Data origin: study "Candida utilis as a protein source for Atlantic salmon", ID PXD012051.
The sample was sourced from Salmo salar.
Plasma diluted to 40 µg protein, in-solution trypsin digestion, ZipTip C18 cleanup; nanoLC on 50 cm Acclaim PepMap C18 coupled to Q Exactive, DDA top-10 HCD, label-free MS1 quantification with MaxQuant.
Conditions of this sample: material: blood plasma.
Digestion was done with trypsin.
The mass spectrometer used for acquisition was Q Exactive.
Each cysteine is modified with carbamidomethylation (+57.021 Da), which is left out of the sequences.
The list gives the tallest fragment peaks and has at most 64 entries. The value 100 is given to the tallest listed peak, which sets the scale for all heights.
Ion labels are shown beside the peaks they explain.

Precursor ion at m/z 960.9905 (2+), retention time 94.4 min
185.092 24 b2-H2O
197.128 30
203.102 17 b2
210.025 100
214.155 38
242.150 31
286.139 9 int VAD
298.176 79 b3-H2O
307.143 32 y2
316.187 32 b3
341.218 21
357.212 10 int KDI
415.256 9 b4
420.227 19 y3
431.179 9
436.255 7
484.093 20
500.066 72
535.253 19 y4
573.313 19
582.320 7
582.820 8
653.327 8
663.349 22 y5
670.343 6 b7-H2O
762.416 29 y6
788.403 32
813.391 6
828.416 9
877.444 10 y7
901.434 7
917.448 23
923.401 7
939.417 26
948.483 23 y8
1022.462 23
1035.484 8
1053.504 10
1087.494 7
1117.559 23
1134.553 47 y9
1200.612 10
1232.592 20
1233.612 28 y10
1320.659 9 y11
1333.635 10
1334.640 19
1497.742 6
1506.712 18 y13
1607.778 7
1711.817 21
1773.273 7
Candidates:
  TTIVADSVWADVKDICK	confident
Modifications: only the fixed ones
Chemical formula: C84H137N21O28S
Calculated monoisotopic mass: 1919.9663 Da
Error: +0.1 ppm
Cleavages seen: 13 of 16
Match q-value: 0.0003
Order not shown by the fragments: A5-D6, C16-K17